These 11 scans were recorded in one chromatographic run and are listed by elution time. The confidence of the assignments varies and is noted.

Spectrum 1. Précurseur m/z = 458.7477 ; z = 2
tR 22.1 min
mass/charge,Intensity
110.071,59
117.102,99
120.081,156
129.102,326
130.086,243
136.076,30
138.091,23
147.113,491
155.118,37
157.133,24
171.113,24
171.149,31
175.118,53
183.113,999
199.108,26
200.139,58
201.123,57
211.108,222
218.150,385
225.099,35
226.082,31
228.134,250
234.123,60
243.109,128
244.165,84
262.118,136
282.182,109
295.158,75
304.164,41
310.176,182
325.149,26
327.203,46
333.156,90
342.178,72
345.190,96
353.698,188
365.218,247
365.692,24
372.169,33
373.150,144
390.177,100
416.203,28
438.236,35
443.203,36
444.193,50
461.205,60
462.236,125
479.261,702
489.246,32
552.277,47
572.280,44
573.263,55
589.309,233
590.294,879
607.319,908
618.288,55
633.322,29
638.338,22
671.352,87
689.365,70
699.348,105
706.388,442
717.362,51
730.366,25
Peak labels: 183.113 = a2, 607.319 = y5, 590.294 = y5-NH3, 479.261 = y4, 147.113 = y1, 706.388 = y6, 218.150 = y2, 129.102 = y1-H2O, 228.134 = internal VQ, 365.218 = y3, 130.086 = y1-NH3, 211.108 = b2, 353.698 = y6++, 310.176 = b3, 120.081 = imm F, 262.118 = internal NF, 243.109 = internal QN, 462.236 = y4-NH3, 282.182 = a3, 699.348 = b6, 390.177 = internal QNF, 333.156 = internal NFA, 671.352 = a6, 342.178 = internal VQN, 689.365 = y6-NH3, 234.123 = internal NF-CO, 200.139 = y2-H2O, 201.123 = y2-NH3, 552.277 = b5, 327.203 = internal VVQ, 304.164 = y5++, 438.236 = b4, 489.246 = internal VQNF
Peptide matches:
- (pyro)-EVVQNFAK 75%

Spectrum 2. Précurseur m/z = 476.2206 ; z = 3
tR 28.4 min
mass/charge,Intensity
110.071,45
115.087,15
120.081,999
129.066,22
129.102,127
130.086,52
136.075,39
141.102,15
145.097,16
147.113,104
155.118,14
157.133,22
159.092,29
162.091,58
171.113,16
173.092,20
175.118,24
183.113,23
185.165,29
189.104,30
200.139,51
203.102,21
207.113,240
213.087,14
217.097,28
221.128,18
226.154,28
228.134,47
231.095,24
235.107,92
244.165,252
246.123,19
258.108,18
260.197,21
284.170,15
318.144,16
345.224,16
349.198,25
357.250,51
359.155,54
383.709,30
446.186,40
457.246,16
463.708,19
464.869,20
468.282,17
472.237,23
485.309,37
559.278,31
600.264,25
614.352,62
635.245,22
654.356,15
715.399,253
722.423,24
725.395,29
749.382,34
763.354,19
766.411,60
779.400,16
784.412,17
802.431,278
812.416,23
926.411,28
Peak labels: 129.102 = y1-H2O, 147.113 = y1, 130.086 = y1-NH3, 200.139 = a2, 228.134 = b2, 136.075 = imm Y, 159.092 = imm W, 926.411 = y7, 600.264 = y9++, 635.245 = y5, 203.102 = y3++, 763.354 = y6, 463.708 = y7++
Peptide matches:
- NLSWYKDDEEK 90%
Calculated mass: 1425.6412 Da; Stretches of unproven order: N1-L2, S3-W4

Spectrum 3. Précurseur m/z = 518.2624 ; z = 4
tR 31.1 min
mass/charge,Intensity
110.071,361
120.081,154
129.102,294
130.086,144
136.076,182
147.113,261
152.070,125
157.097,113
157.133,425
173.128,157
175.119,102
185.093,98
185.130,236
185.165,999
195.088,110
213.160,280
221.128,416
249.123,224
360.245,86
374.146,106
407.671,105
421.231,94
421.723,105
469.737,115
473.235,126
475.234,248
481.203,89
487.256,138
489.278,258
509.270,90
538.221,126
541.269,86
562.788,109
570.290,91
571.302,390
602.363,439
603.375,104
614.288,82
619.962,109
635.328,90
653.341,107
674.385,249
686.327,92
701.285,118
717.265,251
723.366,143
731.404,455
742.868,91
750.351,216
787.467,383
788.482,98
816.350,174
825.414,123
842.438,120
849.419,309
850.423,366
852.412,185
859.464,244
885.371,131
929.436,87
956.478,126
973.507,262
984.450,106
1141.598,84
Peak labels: 185.165 = a2, 731.404 = y6, 602.363 = y5, 571.302 = y10++, 110.071 = imm H, 129.102 = y1-H2O, 213.160 = b2, 973.507 = y8, 147.113 = y1, 489.278 = y4, 859.464 = y7, 136.076 = imm Y, 130.086 = y1-NH3, 487.256 = y8++, 956.478 = y8-NH3, 842.438 = y7-NH3, 619.962 = y16+++, 562.788 = y10-NH3++, 374.146 = internal YGH(ox), 421.723 = y7-NH3++, 421.231 = y7-H2O++, 686.327 = y12++, 742.868 = y13++, 929.436 = b8, 1141.598 = y10
Peptide matches:
- IVYGH(ox)LDDPANQEIERGK 70%

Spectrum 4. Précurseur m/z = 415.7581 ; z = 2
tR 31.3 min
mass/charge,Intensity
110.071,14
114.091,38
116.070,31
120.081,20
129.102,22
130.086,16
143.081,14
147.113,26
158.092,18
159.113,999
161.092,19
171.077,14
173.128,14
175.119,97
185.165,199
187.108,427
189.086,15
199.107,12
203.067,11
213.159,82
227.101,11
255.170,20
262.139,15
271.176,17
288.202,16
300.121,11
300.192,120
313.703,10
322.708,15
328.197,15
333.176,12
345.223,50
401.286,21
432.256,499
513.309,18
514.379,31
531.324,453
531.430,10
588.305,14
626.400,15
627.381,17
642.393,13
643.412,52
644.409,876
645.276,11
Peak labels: 159.113 = a2, 644.409 = y6, 432.256 = y4, 531.324 = y5, 187.108 = b2, 185.165 = internal VL-CO, 300.192 = b3, 175.119 = y1, 213.159 = internal VL, 345.223 = y3, 513.309 = y5-H2O, 158.092 = y1-NH3, 627.381 = y6-NH3, 271.176 = y2-NH3, 288.202 = y2, 322.708 = y6++, 626.400 = y6-H2O, 328.197 = y3-NH3, 313.703 = y6-H2O++
Peptide matches:
- SVLVSGLR 99%
Calculated mass: 829.5022 Da; Stretches of unproven order: S1-V2

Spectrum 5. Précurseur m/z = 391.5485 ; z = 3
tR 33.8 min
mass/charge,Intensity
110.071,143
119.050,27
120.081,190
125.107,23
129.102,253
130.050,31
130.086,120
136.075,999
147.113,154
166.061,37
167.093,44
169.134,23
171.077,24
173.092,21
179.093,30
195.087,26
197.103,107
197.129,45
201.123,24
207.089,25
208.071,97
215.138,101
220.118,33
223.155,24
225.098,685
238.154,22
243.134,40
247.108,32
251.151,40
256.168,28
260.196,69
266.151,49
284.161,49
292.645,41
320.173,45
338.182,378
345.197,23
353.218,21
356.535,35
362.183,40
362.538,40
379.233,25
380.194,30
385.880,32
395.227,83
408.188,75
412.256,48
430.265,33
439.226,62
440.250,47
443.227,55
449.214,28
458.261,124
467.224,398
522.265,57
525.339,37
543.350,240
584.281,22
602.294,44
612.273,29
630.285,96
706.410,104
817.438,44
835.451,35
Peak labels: 136.075 = imm Y, 225.098 = b2, 467.224 = b4, 338.182 = b3, 129.102 = y1-H2O, 543.350 = y5, 147.113 = y1, 110.071 = imm H, 130.086 = y1-NH3, 197.103 = a2, 706.410 = y6, 215.138 = internal LE-CO, 630.285 = b5, 260.196 = y2, 439.226 = a4, 284.161 = internal LST(-h2o), 266.151 = internal LST(-h2o)-H2O, 412.256 = y4-H2O, 320.173 = b3-H2O, 197.129 = internal T(-h2o)L, 817.438 = y7-H2O, 602.294 = a5, 243.134 = internal LE, 362.538 = y9+++, 251.151 = internal HL, 362.183 = internal HLE-H2O, 525.339 = y5-H2O, 835.451 = y7, 430.265 = y4, 380.194 = internal HLE, 612.273 = b5-H2O, 449.214 = b4-H2O, 207.089 = b2-H2O, 223.155 = internal HL-CO, 171.077 = internal ST(-h2o), 201.123 = internal LS, 345.197 = y6-NH3++, 169.134 = internal T(-h2o)L-CO
Peptide matches:
- SHLEYLST(-h2o)LK 60%
- SHLEYLS(-h2o)TLK 30%
Too few site-determining ions to place the modification firmly.

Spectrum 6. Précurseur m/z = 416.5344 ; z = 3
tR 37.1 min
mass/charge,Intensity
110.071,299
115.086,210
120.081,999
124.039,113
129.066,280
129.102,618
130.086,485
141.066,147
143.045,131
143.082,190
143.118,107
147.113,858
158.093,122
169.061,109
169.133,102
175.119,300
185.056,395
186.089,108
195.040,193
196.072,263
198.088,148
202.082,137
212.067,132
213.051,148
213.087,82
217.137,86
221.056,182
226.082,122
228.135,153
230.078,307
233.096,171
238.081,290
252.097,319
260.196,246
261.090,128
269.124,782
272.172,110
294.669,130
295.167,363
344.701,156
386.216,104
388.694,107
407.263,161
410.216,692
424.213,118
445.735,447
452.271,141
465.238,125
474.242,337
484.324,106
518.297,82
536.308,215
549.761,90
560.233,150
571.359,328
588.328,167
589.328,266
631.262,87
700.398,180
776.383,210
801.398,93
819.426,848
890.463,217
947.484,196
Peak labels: 120.081 = imm F, 147.113 = y1, 819.426 = y7, 410.216 = y7++, 129.102 = y1-H2O, 130.086 = y1-NH3, 445.735 = y8++, 474.242 = y9++, 230.078 = b2, 129.066 = internal AG, 260.196 = y2, 890.463 = y8, 536.308 = y4, 115.086 = internal AA-CO, 947.484 = y9, 143.082 = internal AA, 407.263 = y3, 213.051 = b2-NH3, 202.082 = a2, 212.067 = b2-H2O, 465.238 = y9-H2O++, 158.093 = internal NA-CO, 186.089 = internal NA, 213.087 = internal T(-h2o)E, 518.297 = y4-H2O
Peptide matches:
- DNAGAAT(-h2o)EEFIK 65%
- DNAGAATE(-h2o)EFIK 20%
Too few site-determining ions to place the modification firmly.

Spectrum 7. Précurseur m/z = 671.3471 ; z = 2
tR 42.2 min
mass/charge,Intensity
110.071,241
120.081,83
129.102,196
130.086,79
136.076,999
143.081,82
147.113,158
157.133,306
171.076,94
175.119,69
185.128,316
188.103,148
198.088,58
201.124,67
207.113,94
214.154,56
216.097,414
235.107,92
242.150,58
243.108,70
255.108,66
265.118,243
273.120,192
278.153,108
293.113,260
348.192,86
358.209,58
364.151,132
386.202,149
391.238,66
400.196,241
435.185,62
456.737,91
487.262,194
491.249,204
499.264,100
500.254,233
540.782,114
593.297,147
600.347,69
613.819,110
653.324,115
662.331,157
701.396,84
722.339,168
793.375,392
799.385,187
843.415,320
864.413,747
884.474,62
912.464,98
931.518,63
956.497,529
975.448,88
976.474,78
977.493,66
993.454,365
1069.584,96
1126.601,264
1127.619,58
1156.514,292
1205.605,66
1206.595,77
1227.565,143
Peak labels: 956.497 = y9, 216.097 = b2, 843.415 = y8, 1126.601 = y11, 487.262 = y5, 273.120 = b3, 386.202 = b4, 188.103 = a2, 912.464 = b9, 1069.584 = y10, 600.347 = y6, 175.119 = y1, 255.108 = b3-H2O, 358.209 = a4, 198.088 = b2-H2O
Peptide matches:
- NTGIIC(cam)T(-h2o)IGPASR 85%
Calculated mass: 1340.6871 Da; Stretches of unproven order: N1-T2, C6-T7, P10-S12

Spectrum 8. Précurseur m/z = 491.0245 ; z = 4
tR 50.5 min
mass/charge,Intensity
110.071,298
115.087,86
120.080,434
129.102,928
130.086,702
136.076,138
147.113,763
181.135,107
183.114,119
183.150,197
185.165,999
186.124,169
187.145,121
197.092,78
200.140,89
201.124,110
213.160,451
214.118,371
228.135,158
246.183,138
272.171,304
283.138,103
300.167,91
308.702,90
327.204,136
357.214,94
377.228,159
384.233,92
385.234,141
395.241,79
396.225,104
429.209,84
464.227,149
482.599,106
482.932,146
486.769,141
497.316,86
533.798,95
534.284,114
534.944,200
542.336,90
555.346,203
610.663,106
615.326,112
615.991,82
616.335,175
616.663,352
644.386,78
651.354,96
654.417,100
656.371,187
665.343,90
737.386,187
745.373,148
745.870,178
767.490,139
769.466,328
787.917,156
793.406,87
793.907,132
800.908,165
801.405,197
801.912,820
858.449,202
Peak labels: 129.102 = y1-H2O, 801.912 = b12++, 147.113 = y1, 130.086 = y1-NH3, 120.080 = imm F, 616.663 = y14+++, 110.071 = imm H, 858.449 = b13++, 534.944 = b12+++, 737.386 = b11++, 228.135 = b2, 486.769 = p-NH3++++, 246.183 = y2, 793.907 = b12-NH3++ M+1, 533.798 = b8++, 384.233 = b3, 200.140 = a2, 793.406 = b12-NH3++, 497.316 = b4, 644.386 = b5
Peptide matches:
- INRIFHERFP(ox)FELVK 25%
- INRIFHERFP(ox)FEIVK 25%
- INRIFH(ox)ERFPFELVK 20%

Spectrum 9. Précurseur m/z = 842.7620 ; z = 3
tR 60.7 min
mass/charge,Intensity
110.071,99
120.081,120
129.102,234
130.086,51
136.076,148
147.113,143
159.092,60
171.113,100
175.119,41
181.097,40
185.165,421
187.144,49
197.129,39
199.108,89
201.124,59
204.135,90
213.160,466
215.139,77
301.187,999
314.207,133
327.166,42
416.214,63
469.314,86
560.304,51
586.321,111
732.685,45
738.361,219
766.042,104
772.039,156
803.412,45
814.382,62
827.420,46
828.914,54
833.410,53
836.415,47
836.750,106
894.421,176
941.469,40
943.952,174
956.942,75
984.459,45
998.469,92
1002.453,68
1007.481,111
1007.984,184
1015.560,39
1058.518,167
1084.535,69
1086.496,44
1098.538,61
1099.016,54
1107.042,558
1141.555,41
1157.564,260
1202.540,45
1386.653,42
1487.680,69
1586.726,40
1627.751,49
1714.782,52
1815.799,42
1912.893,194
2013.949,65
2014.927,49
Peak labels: 301.187 = y3, 1107.042 = y20++, 213.160 = b2, 185.165 = a2, 1157.564 = y21++, 129.102 = y1-H2O, 738.361 = y20+++, 1007.984 = y18++, 894.421 = y16++, 943.952 = y17++, 1058.518 = y19++, 772.039 = y21+++, 147.113 = y1, 314.207 = b3, 586.321 = y6, 836.750 = p-H2O+++, 171.113 = internal GL, 204.135 = y2, 199.108 = internal TP, 215.139 = internal LT, 1002.453 = y9, 416.214 = y4, 1098.538 = y20-NH3++, 159.092 = imm W, 201.124 = internal SI, 828.914 = y15++, 130.086 = y1-NH3, 187.144 = internal LT-CO, 984.459 = y9-H2O, 1386.653 = y13, 327.166 = internal PTQ, 181.097 = internal TP-H2O, 197.129 = internal LT-H2O
Peptide matches:
- VLTPTQVMNRPSSIS(fo)WDGLDPGK 85%
Calculated mass: 2525.2584 Da; Stretches of unproven order: V1-L2, N9-R10, P11-I14, S15-D17, G18-L19

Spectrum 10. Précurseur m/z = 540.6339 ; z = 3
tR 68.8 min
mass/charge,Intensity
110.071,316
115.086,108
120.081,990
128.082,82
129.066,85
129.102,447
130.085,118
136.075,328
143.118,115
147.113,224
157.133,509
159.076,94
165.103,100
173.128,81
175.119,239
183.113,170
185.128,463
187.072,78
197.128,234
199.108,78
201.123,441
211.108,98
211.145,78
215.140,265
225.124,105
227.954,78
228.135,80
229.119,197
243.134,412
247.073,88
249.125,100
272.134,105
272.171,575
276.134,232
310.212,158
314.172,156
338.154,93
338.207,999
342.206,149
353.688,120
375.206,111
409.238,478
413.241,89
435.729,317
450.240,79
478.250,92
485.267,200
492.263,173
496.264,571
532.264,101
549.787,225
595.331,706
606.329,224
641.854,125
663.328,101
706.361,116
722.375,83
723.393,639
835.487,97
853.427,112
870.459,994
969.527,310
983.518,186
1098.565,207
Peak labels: 338.207 = b3, 870.459 = y7, 120.081 = imm F, 595.331 = y5, 723.393 = y6, 272.171 = y2, 496.264 = y4, 157.133 = internal LA-CO, 409.238 = b4, 185.128 = internal LA, 201.123 = internal EV-CO, 243.134 = internal LE, 435.729 = y7++, 110.071 = imm H, 969.527 = y8, 215.140 = internal LE-CO, 175.119 = y1, 197.128 = a2, 276.134 = internal FQ, 549.787 = y9++, 606.329 = y10++, 1098.565 = y9, 485.267 = y8++, 229.119 = internal EV, 310.212 = a3, 314.172 = internal ALE, 641.854 = y11++, 353.688 = y6-NH3++, 706.361 = y6-NH3, 853.427 = y7-NH3, 225.124 = b2, 211.108 = internal EV-H2O, 478.250 = y4-H2O, 413.241 = internal ALEV, 228.135 = internal QV
Peptide matches:
- (pyro)-ELLALEVFQVSHPR 70%

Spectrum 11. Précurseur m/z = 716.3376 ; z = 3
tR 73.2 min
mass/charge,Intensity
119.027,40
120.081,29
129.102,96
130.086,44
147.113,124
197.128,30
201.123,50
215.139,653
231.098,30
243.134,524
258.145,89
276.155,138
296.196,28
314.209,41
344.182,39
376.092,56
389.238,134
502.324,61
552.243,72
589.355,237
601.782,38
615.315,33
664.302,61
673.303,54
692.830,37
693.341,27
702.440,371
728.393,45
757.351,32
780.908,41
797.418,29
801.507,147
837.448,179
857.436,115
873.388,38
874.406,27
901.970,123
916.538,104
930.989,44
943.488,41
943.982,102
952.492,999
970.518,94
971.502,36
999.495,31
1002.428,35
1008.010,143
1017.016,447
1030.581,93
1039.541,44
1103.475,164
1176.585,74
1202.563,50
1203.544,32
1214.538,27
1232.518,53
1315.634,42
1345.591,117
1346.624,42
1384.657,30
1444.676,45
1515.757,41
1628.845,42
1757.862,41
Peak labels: 1103.475 = b9, 276.155 = y2, 147.113 = y1, 129.102 = y1-H2O, 258.145 = y2-H2O, 552.243 = b9++, 1232.518 = b10, 130.086 = y1-NH3, 873.388 = b7, 1002.428 = b8, 615.315 = y6-NH3
Peptide matches:
- ERTEEPMETEPKGAADVEK isolated at M+1 80%

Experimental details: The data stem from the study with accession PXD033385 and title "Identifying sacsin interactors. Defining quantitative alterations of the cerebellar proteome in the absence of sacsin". Organisms in this study: Homo sapiens and Mus musculus. The study asks what sacsin, the protein lost in the neurodegenerative ataxia ARSACS, does in neurons. Endogenous sacsin was immunoprecipitated from SH-SY5Y cells differentiated into neurons, with SACS knockout cells as the negative control, to find its interactors. Label-free proteomics compared cerebella of 5-month-old Sacs knockout and wild-type mice (3 each, each injected twice). Peptides were produced with trypsin as the protease. Acquired with HCD fragmentation.